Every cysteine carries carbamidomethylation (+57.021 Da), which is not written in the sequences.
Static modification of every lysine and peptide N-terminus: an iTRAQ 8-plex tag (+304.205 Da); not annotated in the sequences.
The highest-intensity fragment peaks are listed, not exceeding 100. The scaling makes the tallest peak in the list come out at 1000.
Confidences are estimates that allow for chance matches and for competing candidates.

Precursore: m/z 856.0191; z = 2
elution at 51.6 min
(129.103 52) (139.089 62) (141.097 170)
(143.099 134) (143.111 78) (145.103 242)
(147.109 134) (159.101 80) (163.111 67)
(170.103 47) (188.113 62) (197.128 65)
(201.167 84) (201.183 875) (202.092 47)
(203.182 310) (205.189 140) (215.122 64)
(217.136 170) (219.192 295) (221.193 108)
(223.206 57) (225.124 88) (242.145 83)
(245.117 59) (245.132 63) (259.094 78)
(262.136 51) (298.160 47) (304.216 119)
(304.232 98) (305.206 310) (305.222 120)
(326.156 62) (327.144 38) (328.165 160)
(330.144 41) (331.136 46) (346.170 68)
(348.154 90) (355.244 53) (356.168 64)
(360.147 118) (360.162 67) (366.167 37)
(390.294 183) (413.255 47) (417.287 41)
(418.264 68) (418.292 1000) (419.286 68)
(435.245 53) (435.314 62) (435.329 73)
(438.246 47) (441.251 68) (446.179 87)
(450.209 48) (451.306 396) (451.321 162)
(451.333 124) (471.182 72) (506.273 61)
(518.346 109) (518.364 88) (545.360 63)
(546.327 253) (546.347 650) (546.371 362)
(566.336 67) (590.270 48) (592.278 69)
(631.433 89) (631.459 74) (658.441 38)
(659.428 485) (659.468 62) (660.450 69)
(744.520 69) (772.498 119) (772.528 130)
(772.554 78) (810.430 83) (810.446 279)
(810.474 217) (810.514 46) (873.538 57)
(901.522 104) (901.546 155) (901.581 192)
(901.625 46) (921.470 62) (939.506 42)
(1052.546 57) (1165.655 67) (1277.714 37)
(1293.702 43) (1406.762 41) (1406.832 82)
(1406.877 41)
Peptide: LQLLEPFDK
Probability: 99%
PTMs: only the fixed ones; Mass error: +3.5 ppm; Bond coverage: 7 of 8
Explained peaks: [(451.32, "y1"), (566.34, "y2"), (810.47, "y4"), (939.51, "y5"), (1165.66, "y7"), (1293.70, "y8"), (418.29, "b1"), (546.35, "b2"), (659.43, "b3"), (772.53, "b4"), (901.58, "b5"), (390.29, "a1"), (518.36, "a2"), (631.43, "a3"), (744.52, "a4")]

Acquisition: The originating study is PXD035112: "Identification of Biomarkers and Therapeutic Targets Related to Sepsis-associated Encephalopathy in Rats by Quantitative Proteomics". The sample was sourced from Rattus norvegicus. Experimental condition: strain: Sprague-Dawley; material: whole brain tissue; time: 24 h after surgery; mixed groups: cecal ligation and puncture sepsis and sham surgery. The protein sample was treated with trypsin for digestion. Spectra were acquired on TripleTOF 5600.